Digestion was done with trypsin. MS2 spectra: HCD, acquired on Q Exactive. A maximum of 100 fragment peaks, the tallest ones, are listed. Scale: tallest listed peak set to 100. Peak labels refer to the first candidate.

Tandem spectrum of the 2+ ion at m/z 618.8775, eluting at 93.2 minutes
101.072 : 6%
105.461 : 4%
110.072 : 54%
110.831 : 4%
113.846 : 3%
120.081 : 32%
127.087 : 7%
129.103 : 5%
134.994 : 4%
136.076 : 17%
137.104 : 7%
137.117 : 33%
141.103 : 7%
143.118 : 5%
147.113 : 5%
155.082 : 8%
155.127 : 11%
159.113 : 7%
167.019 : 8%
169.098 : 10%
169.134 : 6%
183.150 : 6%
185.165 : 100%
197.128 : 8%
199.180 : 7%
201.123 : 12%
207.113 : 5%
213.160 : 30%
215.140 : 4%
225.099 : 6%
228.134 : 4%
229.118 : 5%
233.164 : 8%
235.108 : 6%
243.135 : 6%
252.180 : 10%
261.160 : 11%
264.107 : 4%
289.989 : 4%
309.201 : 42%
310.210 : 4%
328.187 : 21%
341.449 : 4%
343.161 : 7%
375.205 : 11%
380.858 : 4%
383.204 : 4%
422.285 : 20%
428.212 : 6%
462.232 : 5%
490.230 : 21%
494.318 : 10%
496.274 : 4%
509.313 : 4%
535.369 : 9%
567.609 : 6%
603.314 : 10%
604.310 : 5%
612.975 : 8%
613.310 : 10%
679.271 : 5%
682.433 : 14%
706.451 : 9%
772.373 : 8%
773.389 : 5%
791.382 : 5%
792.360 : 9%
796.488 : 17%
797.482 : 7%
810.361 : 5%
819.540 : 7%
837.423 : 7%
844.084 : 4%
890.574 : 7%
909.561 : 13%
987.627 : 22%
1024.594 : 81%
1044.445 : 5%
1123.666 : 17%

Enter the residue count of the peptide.
A total of 11 residues.

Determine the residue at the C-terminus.
Lysine (K)

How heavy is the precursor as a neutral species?
The m/z less the proton mass (1.00728), all multiplied by 2, is 1235.740 Da.

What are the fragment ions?
120.081 imm(F) | 127.087 internal-GP-CO | 137.117 y1-H2O | 155.082 internal-GP | 155.127 y1 | 185.165 a2 | 201.123 internal-DL-CO | 213.160 b2 | 228.134 internal-LN | 229.118 internal-DL | 233.164 internal-FL-CO | 252.180 y2 | 261.160 internal-FL | 309.201 y3 | 328.187 b3 | 343.161 internal-DLN | 375.205 internal-LNF | 422.285 y4 | 490.230 internal-DLNF | 535.369 y5 | 682.433 y6 | 796.488 y7 | 909.561 y8 | 1024.594 y9 | 1123.666 y10

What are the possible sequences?
1. IVDLNFLIGPK[+8.0142] | high, 99%

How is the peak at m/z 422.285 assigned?
The ion y4 gives the peak at m/z 422.285; it corresponds to the last 4 residues (IGPK), charge 1+.

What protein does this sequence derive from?
General transcription and DNA repair factor IIH helicase/translocase subunit XPB (ERCC3, P19447), residues 477 to 487.

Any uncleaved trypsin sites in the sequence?
None present.